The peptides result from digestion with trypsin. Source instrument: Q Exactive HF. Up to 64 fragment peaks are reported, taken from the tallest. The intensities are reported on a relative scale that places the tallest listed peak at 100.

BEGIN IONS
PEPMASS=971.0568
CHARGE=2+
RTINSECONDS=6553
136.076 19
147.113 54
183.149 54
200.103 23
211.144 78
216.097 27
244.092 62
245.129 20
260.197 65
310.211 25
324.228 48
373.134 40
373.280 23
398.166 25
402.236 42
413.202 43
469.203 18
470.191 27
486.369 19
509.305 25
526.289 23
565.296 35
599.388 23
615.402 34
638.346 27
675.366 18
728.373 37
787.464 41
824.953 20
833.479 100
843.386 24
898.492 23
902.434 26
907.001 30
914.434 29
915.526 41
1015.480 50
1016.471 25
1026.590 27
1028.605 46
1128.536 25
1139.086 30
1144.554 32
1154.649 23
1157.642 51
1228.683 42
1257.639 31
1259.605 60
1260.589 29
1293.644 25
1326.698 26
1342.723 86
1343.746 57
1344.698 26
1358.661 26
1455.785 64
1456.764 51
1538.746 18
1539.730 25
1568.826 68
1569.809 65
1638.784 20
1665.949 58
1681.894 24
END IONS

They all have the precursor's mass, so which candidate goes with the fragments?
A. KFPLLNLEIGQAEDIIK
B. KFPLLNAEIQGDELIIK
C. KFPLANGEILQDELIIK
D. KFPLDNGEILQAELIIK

Answer B: KFPLLNAEIQGDELIIK.

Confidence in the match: 99%
Fragment assignments: y1 (147.113) | internal PL-CO (183.149) | internal PL (211.144) | internal FP (245.129) | y2 (260.197) | internal PLL (324.228) | y3 (373.280) | y4 (486.369) | internal PLLNA (509.305) | b5 (599.388) | y5 (615.402) | internal PLLNAE (638.346) | b13²⁺ (728.373) | y7 (787.464) | y15-NH3²⁺ (824.953) | y15²⁺ (833.479) | y8-NH3 (898.492) | y16²⁺ (907.001) | y8 (915.526) | b9 (1026.590) | y9 (1028.605) | b10 (1154.649) | y10 (1157.642) | y11 (1228.683) | b12 (1326.698) | y12 (1342.723) | y13 (1455.785) | b14 (1568.826) | y15 (1665.949) | b15 (1681.894)